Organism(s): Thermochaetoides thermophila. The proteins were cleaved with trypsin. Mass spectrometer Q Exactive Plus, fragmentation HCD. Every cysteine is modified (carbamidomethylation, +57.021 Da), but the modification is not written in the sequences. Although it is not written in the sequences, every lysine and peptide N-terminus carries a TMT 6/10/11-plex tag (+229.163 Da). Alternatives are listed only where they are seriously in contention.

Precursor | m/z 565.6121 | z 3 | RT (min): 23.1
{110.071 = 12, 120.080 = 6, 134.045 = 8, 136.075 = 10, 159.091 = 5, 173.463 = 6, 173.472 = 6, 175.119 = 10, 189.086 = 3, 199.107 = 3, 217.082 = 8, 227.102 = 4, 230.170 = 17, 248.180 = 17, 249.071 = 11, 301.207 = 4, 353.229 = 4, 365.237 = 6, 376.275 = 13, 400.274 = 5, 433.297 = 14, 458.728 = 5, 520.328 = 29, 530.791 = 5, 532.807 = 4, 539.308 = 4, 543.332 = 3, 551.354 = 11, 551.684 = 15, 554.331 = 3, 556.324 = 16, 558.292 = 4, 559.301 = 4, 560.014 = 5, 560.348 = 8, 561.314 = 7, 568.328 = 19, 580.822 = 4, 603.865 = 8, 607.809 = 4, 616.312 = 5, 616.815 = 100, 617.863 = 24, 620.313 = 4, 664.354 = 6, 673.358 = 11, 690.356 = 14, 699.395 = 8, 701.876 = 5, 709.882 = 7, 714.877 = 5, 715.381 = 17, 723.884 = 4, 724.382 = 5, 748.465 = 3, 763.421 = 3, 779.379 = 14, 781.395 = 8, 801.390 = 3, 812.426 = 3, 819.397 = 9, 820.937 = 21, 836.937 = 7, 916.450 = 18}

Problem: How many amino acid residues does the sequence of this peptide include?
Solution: A total of 12 residues.

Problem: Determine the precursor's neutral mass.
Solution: 1693.814 Da; that is (m/z − 1.00728) times 3.

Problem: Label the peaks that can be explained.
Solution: 916.450 is y7, 230.170 is intact tag, 715.381 is b5-CH4SO, 779.379 is b5, 690.356 is y5, 175.119 is y1, 819.397 is y6, 561.314 is y4, 664.354 is b4, 458.728 is y7^2, 159.091 is immonium W, 801.390 is y6-H2O

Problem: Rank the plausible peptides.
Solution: M[Oxidation]STVDPEESWLR
Probability: 0.99

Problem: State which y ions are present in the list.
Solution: y1, y4, y5, y6 and y7.

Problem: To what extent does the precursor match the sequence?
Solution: The m/z should be 565.6134 in theory, so the error is -2.3 ppm.

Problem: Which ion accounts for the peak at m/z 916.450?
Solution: The signal at m/z 916.450 is annotated y7: the last 7 residues (PEESWLR), charge 1+.

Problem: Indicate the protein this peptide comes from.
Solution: Chitin synthase (CTHT_0051660, G0SDG1, Chaetomium thermophilum), residues 103 to 114.